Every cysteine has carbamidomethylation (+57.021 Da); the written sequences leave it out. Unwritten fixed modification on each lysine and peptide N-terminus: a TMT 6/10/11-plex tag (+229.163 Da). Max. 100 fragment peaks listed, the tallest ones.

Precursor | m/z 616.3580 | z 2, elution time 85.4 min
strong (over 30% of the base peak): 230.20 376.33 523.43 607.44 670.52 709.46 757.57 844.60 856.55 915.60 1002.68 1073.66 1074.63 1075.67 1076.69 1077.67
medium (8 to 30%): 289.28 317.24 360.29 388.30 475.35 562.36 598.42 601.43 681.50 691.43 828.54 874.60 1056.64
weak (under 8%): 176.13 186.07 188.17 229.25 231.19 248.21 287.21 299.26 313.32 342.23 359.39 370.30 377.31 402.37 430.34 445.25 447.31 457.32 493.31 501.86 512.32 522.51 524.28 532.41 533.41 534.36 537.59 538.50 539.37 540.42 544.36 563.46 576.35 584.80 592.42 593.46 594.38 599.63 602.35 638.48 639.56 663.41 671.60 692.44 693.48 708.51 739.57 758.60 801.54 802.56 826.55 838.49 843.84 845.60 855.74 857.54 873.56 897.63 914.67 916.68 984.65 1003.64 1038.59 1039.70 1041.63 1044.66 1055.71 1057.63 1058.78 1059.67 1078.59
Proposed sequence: SASSFFK - 0.99
PTMs: only the fixed ones | Monoisotopic mass: 1230.7014 Da | Bonds covered: 6 of 6 | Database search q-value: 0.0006 | Species: Homo sapiens
Peak annotations:
m/z 607.44: precursor-H2O^2
m/z 844.60: y5
m/z 915.60: y6
m/z 376.33: y1
m/z 523.43: y2
m/z 757.57: y4
m/z 856.55: b6
m/z 709.46: b5
m/z 670.52: y3
m/z 317.24: b1
m/z 475.35: b3
m/z 388.30: b2
m/z 562.36: b4
m/z 681.50: a5
m/z 360.29: a2
m/z 289.28: a1
m/z 828.54: a6
m/z 691.43: b5-H2O
m/z 544.36: b4-H2O
m/z 447.31: a3
m/z 534.36: a4
m/z 370.30: b2-H2O
m/z 826.55: y5-H2O
m/z 457.32: b3-H2O
m/z 845.60: y5+i
m/z 377.31: y1+i
m/z 524.28: y2+i
m/z 916.68: y6+i
m/z 692.44: b5-H2O+i
m/z 758.60: y4+i
m/z 563.46: b4+i
m/z 857.54: b6+i
m/z 671.60: y3+i

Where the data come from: The biological source of the sample is Homo sapiens. Recorded for this sample: run type: fraction series; strain: Jurkat; material: cells; health: T-cell acute lymphoblastic leukemia cell line; time: 4 hours; tmt channels: vehicle (DMSO) x3, ALV1 1 µM, ALV2 1 µM; fraction: 13. The digestion used trypsin. MS instrument: Orbitrap Fusion Lumos | fragmentation: CID. Fragment tolerance: 0.5 m/z.